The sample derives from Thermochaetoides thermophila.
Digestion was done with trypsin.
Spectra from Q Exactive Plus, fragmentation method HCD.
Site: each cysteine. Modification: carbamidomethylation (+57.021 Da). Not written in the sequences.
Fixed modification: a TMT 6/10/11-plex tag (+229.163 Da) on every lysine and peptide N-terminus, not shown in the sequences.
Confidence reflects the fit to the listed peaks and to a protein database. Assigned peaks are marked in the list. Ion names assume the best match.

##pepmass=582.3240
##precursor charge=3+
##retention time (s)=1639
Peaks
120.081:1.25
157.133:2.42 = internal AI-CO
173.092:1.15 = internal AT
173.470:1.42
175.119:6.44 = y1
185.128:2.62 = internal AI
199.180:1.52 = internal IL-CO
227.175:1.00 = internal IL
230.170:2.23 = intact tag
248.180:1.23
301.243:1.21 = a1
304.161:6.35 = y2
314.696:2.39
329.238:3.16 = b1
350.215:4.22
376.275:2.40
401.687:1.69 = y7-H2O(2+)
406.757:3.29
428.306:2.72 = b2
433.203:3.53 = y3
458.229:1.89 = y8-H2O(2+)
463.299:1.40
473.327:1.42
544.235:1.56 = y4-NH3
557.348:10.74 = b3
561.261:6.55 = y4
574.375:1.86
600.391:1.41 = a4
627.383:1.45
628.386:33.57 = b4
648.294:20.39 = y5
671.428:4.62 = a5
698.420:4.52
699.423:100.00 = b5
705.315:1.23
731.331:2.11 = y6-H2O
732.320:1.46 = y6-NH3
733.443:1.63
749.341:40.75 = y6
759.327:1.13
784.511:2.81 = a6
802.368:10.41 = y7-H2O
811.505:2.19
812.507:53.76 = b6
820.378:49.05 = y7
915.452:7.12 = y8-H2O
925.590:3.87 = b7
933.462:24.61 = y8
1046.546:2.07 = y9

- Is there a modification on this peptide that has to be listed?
  No.

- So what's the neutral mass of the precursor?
  It is 1743.950 Da, since (m/z − 1.00728) × 3 gives that value.

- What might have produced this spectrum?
  VVEAAILATSQEER
P(correct): 99%
Lower-ranked matches: none in contention

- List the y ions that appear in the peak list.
  y1, y2, y3, y4, y5, y6, y7, y8 and y9.

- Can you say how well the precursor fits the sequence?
  With a calculated m/z of 582.3263, the error comes to -3.9 ppm.